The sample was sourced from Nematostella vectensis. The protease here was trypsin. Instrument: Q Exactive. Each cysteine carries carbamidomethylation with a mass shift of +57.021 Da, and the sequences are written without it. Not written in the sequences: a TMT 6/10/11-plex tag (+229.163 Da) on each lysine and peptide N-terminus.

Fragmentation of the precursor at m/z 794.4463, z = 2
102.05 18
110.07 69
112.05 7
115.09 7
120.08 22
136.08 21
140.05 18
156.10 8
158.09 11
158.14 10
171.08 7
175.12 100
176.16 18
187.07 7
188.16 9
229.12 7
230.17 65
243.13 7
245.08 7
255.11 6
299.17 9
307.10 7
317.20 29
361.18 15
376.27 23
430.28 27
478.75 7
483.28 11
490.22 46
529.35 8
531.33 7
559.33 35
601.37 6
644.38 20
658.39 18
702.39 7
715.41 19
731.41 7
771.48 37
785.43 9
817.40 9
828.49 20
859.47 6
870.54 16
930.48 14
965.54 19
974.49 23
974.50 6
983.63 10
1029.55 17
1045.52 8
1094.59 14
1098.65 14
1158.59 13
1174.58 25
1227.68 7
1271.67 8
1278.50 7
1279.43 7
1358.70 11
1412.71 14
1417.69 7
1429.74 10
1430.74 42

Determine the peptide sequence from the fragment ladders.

The precursor at m/z 794.4463, charge 2+, has a neutral mass of 1586.878 Da.

y series read C-terminus first; origin at water plus a proton (19.018):
y1 175.12: +156.10 = R
y(n) 361.18: +186.06 = a gap that may be W, or A + D, or E + G (this step gives no order)
y(n) 490.22: +129.04 = E
y(n) 817.40: +327.18 = residues left unassigned
y(n) 930.48: +113.08 = L/I
y(n) 1029.55: +99.07 = V
y(n) 1158.59: +129.04 = E
y(n) 1271.67: +113.08 = L/I
Whole peptide (MH+) minus the last y ion: 316.22 = S with the terminal +229.16

b ladder from the N-terminus, baseline proton = 1.007:
b1 317.20: +316.19 = S with the terminal +229.16
b2 430.28: +113.08 = L/I
b3 559.33: +129.05 = E
b4 658.39: +99.06 = V
b5 771.48: +113.09 = L/I
b6 870.54: +99.06 = V
b7 983.63: +113.09 = L/I
b8 1098.65: +115.02 = D
b9 1227.68: +129.03 = E
Gap from the last b ion to MH+ - H2O: 342.19 = a gap that may be R + W (this step gives no order)

These singly charged ions give only part of the sequence: SLEVLVLDE(186.06 Da)R. L = Leu or Ile.

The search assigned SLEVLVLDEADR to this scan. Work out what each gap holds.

186.06 = AD (calculated 186.064)
The peptide's calculated mass is 1586.872 Da.

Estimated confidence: almost certain
Fragment annotation: [(102.05, "imm. E"), (158.09, "y1-NH3"), (175.12, "y1"), (187.07, "AD internal"), (229.12, "EV internal"), (230.17, "tag ion"), (243.13, "LE internal"), (245.08, "DE internal"), (317.20, "b1"), (361.18, "y3"), (430.28, "b2"), (490.22, "y4"), (531.33, "a3"), (559.33, "b3"), (658.39, "b4"), (771.48, "b5"), (785.43, "p-H2O²⁺"), (817.40, "y7"), (870.54, "b6"), (930.48, "y8"), (983.63, "b7"), (1029.55, "y9"), (1098.65, "b8"), (1158.59, "y10"), (1227.68, "b9"), (1271.67, "y11")]